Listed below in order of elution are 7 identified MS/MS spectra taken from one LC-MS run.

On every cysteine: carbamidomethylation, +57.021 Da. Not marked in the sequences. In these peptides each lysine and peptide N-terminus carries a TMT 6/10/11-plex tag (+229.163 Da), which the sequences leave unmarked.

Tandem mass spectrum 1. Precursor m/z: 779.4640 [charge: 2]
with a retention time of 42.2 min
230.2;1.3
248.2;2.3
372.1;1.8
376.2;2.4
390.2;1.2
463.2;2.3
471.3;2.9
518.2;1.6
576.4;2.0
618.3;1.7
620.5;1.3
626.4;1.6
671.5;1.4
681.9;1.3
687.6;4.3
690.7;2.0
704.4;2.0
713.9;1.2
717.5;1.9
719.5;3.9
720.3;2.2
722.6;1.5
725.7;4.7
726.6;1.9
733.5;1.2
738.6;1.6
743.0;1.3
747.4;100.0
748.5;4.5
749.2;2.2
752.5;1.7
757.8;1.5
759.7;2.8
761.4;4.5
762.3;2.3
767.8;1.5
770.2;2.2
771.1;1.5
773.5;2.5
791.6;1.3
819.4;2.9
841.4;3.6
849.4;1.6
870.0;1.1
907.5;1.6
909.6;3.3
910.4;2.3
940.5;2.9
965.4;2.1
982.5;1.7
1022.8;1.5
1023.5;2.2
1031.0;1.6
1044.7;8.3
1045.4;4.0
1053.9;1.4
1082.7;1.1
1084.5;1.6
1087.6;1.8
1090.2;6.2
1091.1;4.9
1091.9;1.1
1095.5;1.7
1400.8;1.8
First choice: AAVM[+15.9949]VHQLSK (prob. 90%)
Peaks accounted for:
230.2;1.3 <none>
248.2;2.3 <none>
372.1;1.8 <none>
376.2;2.4 <y1>
390.2;1.2 <none>
463.2;2.3 <y2>
471.3;2.9 <b3>
518.2;1.6 <none>
576.4;2.0 <y3>
618.3;1.7 <none>
620.5;1.3 <none>
626.4;1.6 <none>
671.5;1.4 <none>
681.9;1.3 <none>
687.6;4.3 <none>
690.7;2.0 <none>
704.4;2.0 <y4>
713.9;1.2 <none>
717.5;1.9 <none>
719.5;3.9 <none>
720.3;2.2 <none>
722.6;1.5 <none>
725.7;4.7 <none>
726.6;1.9 <none>
733.5;1.2 <none>
738.6;1.6 <none>
743.0;1.3 <none>
747.4;100.0 <none>
748.5;4.5 <none>
749.2;2.2 <none>
752.5;1.7 <none>
757.8;1.5 <none>
759.7;2.8 <none>
761.4;4.5 <none>
762.3;2.3 <none>
767.8;1.5 <none>
770.2;2.2 <none>
771.1;1.5 <none>
773.5;2.5 <none>
791.6;1.3 <none>
819.4;2.9 <none>
841.4;3.6 <y5>
849.4;1.6 <none>
870.0;1.1 <none>
907.5;1.6 <none>
909.6;3.3 <none>
910.4;2.3 <none>
940.5;2.9 <y6>
965.4;2.1 <b7-NH3>
982.5;1.7 <b7>
1022.8;1.5 <none>
1023.5;2.2 <none>
1031.0;1.6 <none>
1044.7;8.3 <none>
1045.4;4.0 <none>
1053.9;1.4 <none>
1082.7;1.1 <none>
1084.5;1.6 <none>
1087.6;1.8 <none>
1090.2;6.2 <none>
1091.1;4.9 <none>
1091.9;1.1 <none>
1095.5;1.7 <none>
1400.8;1.8 <none>

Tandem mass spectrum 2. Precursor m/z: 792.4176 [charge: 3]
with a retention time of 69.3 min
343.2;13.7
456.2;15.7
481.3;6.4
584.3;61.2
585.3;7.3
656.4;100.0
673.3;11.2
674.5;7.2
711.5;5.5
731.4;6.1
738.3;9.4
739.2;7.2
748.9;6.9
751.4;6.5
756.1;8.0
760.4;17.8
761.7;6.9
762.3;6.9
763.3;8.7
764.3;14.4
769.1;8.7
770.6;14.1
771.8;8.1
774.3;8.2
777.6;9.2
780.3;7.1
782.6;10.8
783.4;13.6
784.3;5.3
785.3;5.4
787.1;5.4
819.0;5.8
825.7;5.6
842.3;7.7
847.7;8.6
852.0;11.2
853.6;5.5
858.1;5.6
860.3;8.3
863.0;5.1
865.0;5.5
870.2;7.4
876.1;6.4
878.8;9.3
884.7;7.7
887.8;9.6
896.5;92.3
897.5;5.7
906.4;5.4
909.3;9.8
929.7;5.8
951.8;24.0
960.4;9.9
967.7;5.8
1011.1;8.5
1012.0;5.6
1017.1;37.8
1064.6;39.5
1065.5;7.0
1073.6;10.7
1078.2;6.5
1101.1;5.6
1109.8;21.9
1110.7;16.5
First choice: LLQPGGGPDVGTGAPRPGCSPR (prob. 90%)
Peaks accounted for:
343.2;13.7 <b1>
456.2;15.7 <b2>
481.3;6.4 <none>
584.3;61.2 <b3>
585.3;7.3 <b3 isotope>
656.4;100.0 <y13++>
673.3;11.2 <y6>
674.5;7.2 <none>
711.5;5.5 <none>
731.4;6.1 <none>
738.3;9.4 <b5>
739.2;7.2 <none>
748.9;6.9 <none>
751.4;6.5 <none>
756.1;8.0 <none>
760.4;17.8 <none>
761.7;6.9 <none>
762.3;6.9 <y15++>
763.3;8.7 <none>
764.3;14.4 <none>
769.1;8.7 <none>
770.6;14.1 <none>
771.8;8.1 <none>
774.3;8.2 <b15++>
777.6;9.2 <none>
780.3;7.1 <none>
782.6;10.8 <none>
783.4;13.6 <none>
784.3;5.3 <none>
785.3;5.4 <none>
787.1;5.4 <none>
819.0;5.8 <none>
825.7;5.6 <none>
842.3;7.7 <none>
847.7;8.6 <y18++>
852.0;11.2 <b16++>
853.6;5.5 <none>
858.1;5.6 <none>
860.3;8.3 <none>
863.0;5.1 <none>
865.0;5.5 <none>
870.2;7.4 <none>
876.1;6.4 <none>
878.8;9.3 <none>
884.7;7.7 <none>
887.8;9.6 <none>
896.5;92.3 <y19++>
897.5;5.7 <none>
906.4;5.4 <none>
909.3;9.8 <y8-NH3>
929.7;5.8 <none>
951.8;24.0 <none>
960.4;9.9 <y20++>
967.7;5.8 <none>
1011.1;8.5 <none>
1012.0;5.6 <none>
1017.1;37.8 <y21++>
1064.6;39.5 <b9>
1065.5;7.0 <b9 isotope>
1073.6;10.7 <none>
1078.2;6.5 <none>
1101.1;5.6 <b21++>
1109.8;21.9 <none>
1110.7;16.5 <none>

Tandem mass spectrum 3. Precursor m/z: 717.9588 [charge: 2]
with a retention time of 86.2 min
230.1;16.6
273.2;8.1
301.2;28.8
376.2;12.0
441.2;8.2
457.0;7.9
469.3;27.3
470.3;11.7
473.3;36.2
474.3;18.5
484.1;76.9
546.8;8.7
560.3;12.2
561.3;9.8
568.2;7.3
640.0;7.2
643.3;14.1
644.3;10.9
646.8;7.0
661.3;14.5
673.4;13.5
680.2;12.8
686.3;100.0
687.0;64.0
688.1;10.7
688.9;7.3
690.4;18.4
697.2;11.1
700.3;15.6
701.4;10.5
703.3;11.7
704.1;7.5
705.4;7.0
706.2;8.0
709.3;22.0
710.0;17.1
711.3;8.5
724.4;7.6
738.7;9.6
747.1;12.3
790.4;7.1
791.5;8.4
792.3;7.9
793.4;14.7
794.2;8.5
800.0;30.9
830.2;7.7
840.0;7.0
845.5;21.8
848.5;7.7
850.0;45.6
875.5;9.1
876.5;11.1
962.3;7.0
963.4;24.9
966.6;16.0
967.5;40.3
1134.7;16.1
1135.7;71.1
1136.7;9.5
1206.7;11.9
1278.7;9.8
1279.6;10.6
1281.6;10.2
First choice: APAPPVLSPK (prob. 98%)
Peaks accounted for:
230.1;16.6 <none>
273.2;8.1 <a1>
301.2;28.8 <b1>
376.2;12.0 <y1>
441.2;8.2 <a3>
457.0;7.9 <none>
469.3;27.3 <b3>
470.3;11.7 <b3 isotope>
473.3;36.2 <y2>
474.3;18.5 <none>
484.1;76.9 <y7++>
546.8;8.7 <none>
560.3;12.2 <y3>
561.3;9.8 <none>
568.2;7.3 <y9++>
640.0;7.2 <none>
643.3;14.1 <none>
644.3;10.9 <none>
646.8;7.0 <none>
661.3;14.5 <none>
673.4;13.5 <y4>
680.2;12.8 <none>
686.3;100.0 <none>
687.0;64.0 <none>
688.1;10.7 <none>
688.9;7.3 <none>
690.4;18.4 <none>
697.2;11.1 <none>
700.3;15.6 <none>
701.4;10.5 <none>
703.3;11.7 <none>
704.1;7.5 <none>
705.4;7.0 <none>
706.2;8.0 <none>
709.3;22.0 <none>
710.0;17.1 <none>
711.3;8.5 <none>
724.4;7.6 <none>
738.7;9.6 <none>
747.1;12.3 <none>
790.4;7.1 <none>
791.5;8.4 <none>
792.3;7.9 <none>
793.4;14.7 <none>
794.2;8.5 <none>
800.0;30.9 <none>
830.2;7.7 <none>
840.0;7.0 <none>
845.5;21.8 <none>
848.5;7.7 <none>
850.0;45.6 <none>
875.5;9.1 <b7>
876.5;11.1 <none>
962.3;7.0 <none>
963.4;24.9 <none>
966.6;16.0 <y7>
967.5;40.3 <none>
1134.7;16.1 <y9>
1135.7;71.1 <none>
1136.7;9.5 <none>
1206.7;11.9 <none>
1278.7;9.8 <none>
1279.6;10.6 <none>
1281.6;10.2 <none>

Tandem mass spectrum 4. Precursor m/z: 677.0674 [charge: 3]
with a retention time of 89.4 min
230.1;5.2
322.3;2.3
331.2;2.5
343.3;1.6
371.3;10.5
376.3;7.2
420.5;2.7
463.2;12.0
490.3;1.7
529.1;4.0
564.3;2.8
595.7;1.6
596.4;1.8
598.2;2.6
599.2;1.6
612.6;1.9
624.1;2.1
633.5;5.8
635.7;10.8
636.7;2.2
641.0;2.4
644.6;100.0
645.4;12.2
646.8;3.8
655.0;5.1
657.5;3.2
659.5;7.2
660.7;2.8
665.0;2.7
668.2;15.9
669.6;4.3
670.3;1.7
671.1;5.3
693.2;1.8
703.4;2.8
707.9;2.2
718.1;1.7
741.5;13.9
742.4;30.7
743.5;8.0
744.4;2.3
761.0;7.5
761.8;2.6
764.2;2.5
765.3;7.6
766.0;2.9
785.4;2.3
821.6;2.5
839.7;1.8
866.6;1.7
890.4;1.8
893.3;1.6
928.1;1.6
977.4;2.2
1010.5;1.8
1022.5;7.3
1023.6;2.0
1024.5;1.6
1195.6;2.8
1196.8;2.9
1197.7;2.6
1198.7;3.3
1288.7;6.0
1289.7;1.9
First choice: SQLLAPPPPSAPPGNK (prob. 90%)
Peaks accounted for:
230.1;5.2 <none>
322.3;2.3 <none>
331.2;2.5 <none>
343.3;1.6 <none>
371.3;10.5 <y5++>
376.3;7.2 <y1>
420.5;2.7 <none>
463.2;12.0 <none>
490.3;1.7 <none>
529.1;4.0 <none>
564.3;2.8 <none>
595.7;1.6 <none>
596.4;1.8 <none>
598.2;2.6 <none>
599.2;1.6 <none>
612.6;1.9 <none>
624.1;2.1 <none>
633.5;5.8 <none>
635.7;10.8 <none>
636.7;2.2 <none>
641.0;2.4 <none>
644.6;100.0 <y11++ or y4>
645.4;12.2 <none>
646.8;3.8 <none>
655.0;5.1 <none>
657.5;3.2 <none>
659.5;7.2 <none>
660.7;2.8 <none>
665.0;2.7 <none>
668.2;15.9 <none>
669.6;4.3 <none>
670.3;1.7 <none>
671.1;5.3 <none>
693.2;1.8 <none>
703.4;2.8 <none>
707.9;2.2 <none>
718.1;1.7 <none>
741.5;13.9 <y5>
742.4;30.7 <b5>
743.5;8.0 <b5 isotope>
744.4;2.3 <none>
761.0;7.5 <none>
761.8;2.6 <none>
764.2;2.5 <none>
765.3;7.6 <none>
766.0;2.9 <none>
785.4;2.3 <none>
821.6;2.5 <b6-H2O>
839.7;1.8 <none>
866.6;1.7 <none>
890.4;1.8 <none>
893.3;1.6 <none>
928.1;1.6 <none>
977.4;2.2 <none>
1010.5;1.8 <none>
1022.5;7.3 <none>
1023.6;2.0 <none>
1024.5;1.6 <none>
1195.6;2.8 <none>
1196.8;2.9 <none>
1197.7;2.6 <none>
1198.7;3.3 <none>
1288.7;6.0 <b11>
1289.7;1.9 <b11 isotope>

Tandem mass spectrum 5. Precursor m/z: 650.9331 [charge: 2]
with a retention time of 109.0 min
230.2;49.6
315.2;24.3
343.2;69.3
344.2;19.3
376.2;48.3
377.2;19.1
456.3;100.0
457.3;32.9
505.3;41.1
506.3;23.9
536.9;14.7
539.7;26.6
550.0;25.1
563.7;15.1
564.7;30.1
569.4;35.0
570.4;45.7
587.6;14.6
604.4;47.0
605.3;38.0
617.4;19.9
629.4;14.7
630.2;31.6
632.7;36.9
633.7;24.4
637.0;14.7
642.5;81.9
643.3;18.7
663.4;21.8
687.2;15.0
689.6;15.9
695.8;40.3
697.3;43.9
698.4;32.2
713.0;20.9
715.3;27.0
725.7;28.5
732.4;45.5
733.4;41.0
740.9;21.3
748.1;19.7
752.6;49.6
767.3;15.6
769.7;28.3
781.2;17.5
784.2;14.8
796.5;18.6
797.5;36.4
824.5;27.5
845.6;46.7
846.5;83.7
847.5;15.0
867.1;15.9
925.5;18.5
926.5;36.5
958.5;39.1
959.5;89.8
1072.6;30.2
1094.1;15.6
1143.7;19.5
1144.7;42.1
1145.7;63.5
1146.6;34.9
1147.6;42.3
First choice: LILQVEK (prob. 99%)
Peaks accounted for:
230.2;49.6 <none>
315.2;24.3 <a1>
343.2;69.3 <b1>
344.2;19.3 <none>
376.2;48.3 <y1>
377.2;19.1 <none>
456.3;100.0 <b2>
457.3;32.9 <b2 isotope>
505.3;41.1 <y2>
506.3;23.9 <none>
536.9;14.7 <none>
539.7;26.6 <none>
550.0;25.1 <none>
563.7;15.1 <none>
564.7;30.1 <none>
569.4;35.0 <b3>
570.4;45.7 <none>
587.6;14.6 <none>
604.4;47.0 <y3>
605.3;38.0 <none>
617.4;19.9 <none>
629.4;14.7 <none>
630.2;31.6 <none>
632.7;36.9 <none>
633.7;24.4 <none>
637.0;14.7 <none>
642.5;81.9 <none>
643.3;18.7 <none>
663.4;21.8 <none>
687.2;15.0 <none>
689.6;15.9 <none>
695.8;40.3 <none>
697.3;43.9 <b4>
698.4;32.2 <none>
713.0;20.9 <none>
715.3;27.0 <none>
725.7;28.5 <none>
732.4;45.5 <y4>
733.4;41.0 <none>
740.9;21.3 <none>
748.1;19.7 <none>
752.6;49.6 <none>
767.3;15.6 <none>
769.7;28.3 <none>
781.2;17.5 <none>
784.2;14.8 <none>
796.5;18.6 <b5>
797.5;36.4 <none>
824.5;27.5 <none>
845.6;46.7 <y5>
846.5;83.7 <none>
847.5;15.0 <none>
867.1;15.9 <none>
925.5;18.5 <b6>
926.5;36.5 <none>
958.5;39.1 <y6>
959.5;89.8 <none>
1072.6;30.2 <none>
1094.1;15.6 <none>
1143.7;19.5 <none>
1144.7;42.1 <none>
1145.7;63.5 <none>
1146.6;34.9 <none>
1147.6;42.3 <none>

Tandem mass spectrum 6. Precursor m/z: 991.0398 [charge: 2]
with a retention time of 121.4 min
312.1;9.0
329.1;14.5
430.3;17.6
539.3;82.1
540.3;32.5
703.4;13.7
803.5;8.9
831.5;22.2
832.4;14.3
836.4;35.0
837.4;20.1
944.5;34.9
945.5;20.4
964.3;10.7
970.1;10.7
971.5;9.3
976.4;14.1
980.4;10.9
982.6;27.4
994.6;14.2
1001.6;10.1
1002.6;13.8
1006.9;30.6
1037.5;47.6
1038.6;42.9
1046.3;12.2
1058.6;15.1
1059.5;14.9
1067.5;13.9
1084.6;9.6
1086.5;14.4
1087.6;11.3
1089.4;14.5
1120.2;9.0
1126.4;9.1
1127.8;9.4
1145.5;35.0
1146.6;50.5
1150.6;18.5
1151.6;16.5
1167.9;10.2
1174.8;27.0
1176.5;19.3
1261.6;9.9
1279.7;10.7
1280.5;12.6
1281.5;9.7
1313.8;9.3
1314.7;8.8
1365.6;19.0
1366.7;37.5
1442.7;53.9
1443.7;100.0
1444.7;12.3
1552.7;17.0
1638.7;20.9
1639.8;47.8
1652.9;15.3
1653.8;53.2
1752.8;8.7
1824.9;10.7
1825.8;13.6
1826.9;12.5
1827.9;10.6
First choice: LSWSQLGGSPAEPIPGR (prob. 99%)
Peaks accounted for:
312.1;9.0 <y3-NH3>
329.1;14.5 <y3>
430.3;17.6 <b2>
539.3;82.1 <y5>
540.3;32.5 <y5 isotope>
703.4;13.7 <b4>
803.5;8.9 <a5>
831.5;22.2 <b5>
832.4;14.3 <b5 isotope>
836.4;35.0 <y8>
837.4;20.1 <y8 isotope>
944.5;34.9 <b6>
945.5;20.4 <b6 isotope>
964.3;10.7 <none>
970.1;10.7 <none>
971.5;9.3 <none>
976.4;14.1 <none>
980.4;10.9 <y10>
982.6;27.4 <none>
994.6;14.2 <none>
1001.6;10.1 <b7>
1002.6;13.8 <none>
1006.9;30.6 <none>
1037.5;47.6 <y11>
1038.6;42.9 <none>
1046.3;12.2 <none>
1058.6;15.1 <b8>
1059.5;14.9 <none>
1067.5;13.9 <none>
1084.6;9.6 <none>
1086.5;14.4 <none>
1087.6;11.3 <none>
1089.4;14.5 <none>
1120.2;9.0 <none>
1126.4;9.1 <none>
1127.8;9.4 <none>
1145.5;35.0 <b9>
1146.6;50.5 <none>
1150.6;18.5 <y12>
1151.6;16.5 <y12 isotope>
1167.9;10.2 <none>
1174.8;27.0 <none>
1176.5;19.3 <none>
1261.6;9.9 <y13-NH3>
1279.7;10.7 <none>
1280.5;12.6 <none>
1281.5;9.7 <none>
1313.8;9.3 <b11>
1314.7;8.8 <b11 isotope>
1365.6;19.0 <y14>
1366.7;37.5 <none>
1442.7;53.9 <b12>
1443.7;100.0 <none>
1444.7;12.3 <none>
1552.7;17.0 <none>
1638.7;20.9 <y16>
1639.8;47.8 <none>
1652.9;15.3 <b14>
1653.8;53.2 <none>
1752.8;8.7 <none>
1824.9;10.7 <none>
1825.8;13.6 <none>
1826.9;12.5 <none>
1827.9;10.6 <none>

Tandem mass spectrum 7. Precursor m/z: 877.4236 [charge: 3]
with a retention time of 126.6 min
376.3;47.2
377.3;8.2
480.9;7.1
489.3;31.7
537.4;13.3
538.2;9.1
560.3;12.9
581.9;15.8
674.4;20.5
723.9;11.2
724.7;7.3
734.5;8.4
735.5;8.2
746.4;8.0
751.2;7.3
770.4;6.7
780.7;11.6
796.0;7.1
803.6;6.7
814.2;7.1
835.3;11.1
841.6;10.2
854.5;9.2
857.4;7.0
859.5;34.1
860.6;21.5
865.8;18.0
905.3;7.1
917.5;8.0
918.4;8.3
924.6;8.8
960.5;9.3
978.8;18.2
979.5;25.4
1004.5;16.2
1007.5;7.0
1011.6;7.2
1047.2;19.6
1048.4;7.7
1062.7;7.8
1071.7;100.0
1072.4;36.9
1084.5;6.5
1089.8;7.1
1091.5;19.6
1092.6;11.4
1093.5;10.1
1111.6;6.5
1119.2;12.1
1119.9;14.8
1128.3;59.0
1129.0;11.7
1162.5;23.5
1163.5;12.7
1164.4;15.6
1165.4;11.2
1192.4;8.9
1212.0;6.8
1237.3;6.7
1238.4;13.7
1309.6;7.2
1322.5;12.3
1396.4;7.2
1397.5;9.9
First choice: GMSQLITMACGSCSNENALK (prob. 90%)
Peaks accounted for:
376.3;47.2 <y1>
377.3;8.2 <y1 isotope>
480.9;7.1 <none>
489.3;31.7 <y2>
537.4;13.3 <none>
538.2;9.1 <none>
560.3;12.9 <y3>
581.9;15.8 <b9++>
674.4;20.5 <y4>
723.9;11.2 <none>
724.7;7.3 <none>
734.5;8.4 <none>
735.5;8.2 <none>
746.4;8.0 <b5>
751.2;7.3 <none>
770.4;6.7 <y12++>
780.7;11.6 <none>
796.0;7.1 <none>
803.6;6.7 <none>
814.2;7.1 <none>
835.3;11.1 <none>
841.6;10.2 <none>
854.5;9.2 <none>
857.4;7.0 <b14++>
859.5;34.1 <b6>
860.6;21.5 <b6 isotope>
865.8;18.0 <none>
905.3;7.1 <b15-H2O++>
917.5;8.0 <y6>
918.4;8.3 <none>
924.6;8.8 <none>
960.5;9.3 <b7>
978.8;18.2 <b16++>
979.5;25.4 <none>
1004.5;16.2 <y7>
1007.5;7.0 <none>
1011.6;7.2 <none>
1047.2;19.6 <none>
1048.4;7.7 <none>
1062.7;7.8 <none>
1071.7;100.0 <b18++>
1072.4;36.9 <none>
1084.5;6.5 <none>
1089.8;7.1 <none>
1091.5;19.6 <b8>
1092.6;11.4 <b8 isotope>
1093.5;10.1 <none>
1111.6;6.5 <none>
1119.2;12.1 <none>
1119.9;14.8 <none>
1128.3;59.0 <b19++>
1129.0;11.7 <none>
1162.5;23.5 <b9>
1163.5;12.7 <b9 isotope>
1164.4;15.6 <y8>
1165.4;11.2 <y8 isotope>
1192.4;8.9 <none>
1212.0;6.8 <none>
1237.3;6.7 <none>
1238.4;13.7 <none>
1309.6;7.2 <none>
1322.5;12.3 <b10>
1396.4;7.2 <none>
1397.5;9.9 <none>

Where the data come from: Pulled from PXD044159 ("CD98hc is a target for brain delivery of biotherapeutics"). The sample originates from Homo sapiens. Peptides were generated by digestion with trypsin. These are CID spectra acquired on Orbitrap Fusion. Fragment m/z values are accurate only to about 0.5.